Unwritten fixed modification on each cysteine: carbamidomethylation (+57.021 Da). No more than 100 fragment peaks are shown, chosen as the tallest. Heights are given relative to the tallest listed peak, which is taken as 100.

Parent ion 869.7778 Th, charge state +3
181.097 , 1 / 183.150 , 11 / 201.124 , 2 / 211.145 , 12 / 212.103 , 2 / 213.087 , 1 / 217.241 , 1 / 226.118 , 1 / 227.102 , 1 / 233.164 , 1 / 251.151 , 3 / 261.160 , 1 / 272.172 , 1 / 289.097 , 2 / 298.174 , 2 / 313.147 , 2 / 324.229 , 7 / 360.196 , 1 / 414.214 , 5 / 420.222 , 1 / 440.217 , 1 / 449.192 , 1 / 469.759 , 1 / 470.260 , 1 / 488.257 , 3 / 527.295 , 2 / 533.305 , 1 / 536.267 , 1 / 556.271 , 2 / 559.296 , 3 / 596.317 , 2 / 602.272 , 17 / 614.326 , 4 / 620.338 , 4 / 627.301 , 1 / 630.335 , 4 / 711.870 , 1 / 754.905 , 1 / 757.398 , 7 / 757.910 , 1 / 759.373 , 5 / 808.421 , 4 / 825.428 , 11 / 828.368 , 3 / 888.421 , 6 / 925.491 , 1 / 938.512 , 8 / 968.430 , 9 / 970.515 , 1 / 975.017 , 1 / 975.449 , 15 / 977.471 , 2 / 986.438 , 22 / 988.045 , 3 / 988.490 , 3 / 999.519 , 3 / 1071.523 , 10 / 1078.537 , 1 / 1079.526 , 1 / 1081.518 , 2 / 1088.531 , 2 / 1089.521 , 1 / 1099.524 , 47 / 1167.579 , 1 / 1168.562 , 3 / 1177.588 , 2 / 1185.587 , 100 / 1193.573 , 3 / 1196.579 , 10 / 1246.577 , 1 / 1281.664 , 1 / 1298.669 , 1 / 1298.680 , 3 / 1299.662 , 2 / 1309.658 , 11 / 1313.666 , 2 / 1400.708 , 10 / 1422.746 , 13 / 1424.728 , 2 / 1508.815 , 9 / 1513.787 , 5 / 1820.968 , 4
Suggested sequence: RCVADPETGLPLLPISEEAAQNAR
Confidence in the match: confident, 99%
Precursor mass error: -0.3 ppm
Cleavages seen: 15 of 23
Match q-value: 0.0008
Source protein: Plectin isoform X1 (plecb, A0A8M9PDC8)
Measured neutral mass: 2606.312 Da
Ions assigned:
- 360.196: y3
- 488.257: y4
- 559.296: y5
- 630.335: y6
- 759.373: y7
- 888.421: y8
- 975.449: y9
- 1088.531: y10
- 1185.587: y11
- 1298.669: y12
- 1508.815: y14
- 754.905: y14^2+
- 602.272: b5
- 828.368: b7
- 986.438: b9
- 1099.524: b10
- 1196.579: b11
- 1309.658: b12
- 1422.746: b13
- 711.870: b13^2+
- 1071.523: y10-NH3
- 536.267: y10-NH3^2+
- 1167.579: y11-H2O
- 1168.562: y11-NH3
- 1281.664: y12-NH3
- 968.430: b9-H2O
- 1081.518: b10-H2O
- 808.421: b15-NH3^2+
- 183.150: LP-CO internal
- 201.124: IS internal
- 211.145: LP internal
- 213.087: DP internal
- 227.102: PE internal
- 298.174: PIS internal
- 324.229: LPL internal
- 627.301: PISEEA internal
- 1299.662: y12 iso1

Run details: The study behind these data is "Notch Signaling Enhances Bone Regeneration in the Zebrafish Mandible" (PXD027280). Sample origin: Danio rerio. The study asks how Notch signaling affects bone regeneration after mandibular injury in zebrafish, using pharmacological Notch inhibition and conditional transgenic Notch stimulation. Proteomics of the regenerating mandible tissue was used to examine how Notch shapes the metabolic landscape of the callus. The sample: material: regenerating mandible tissue. Enzyme used for proteolysis: trypsin. Acquisition was done on Q Exactive HF. Charge deconvolution was applied to those fragments whose charge was readable.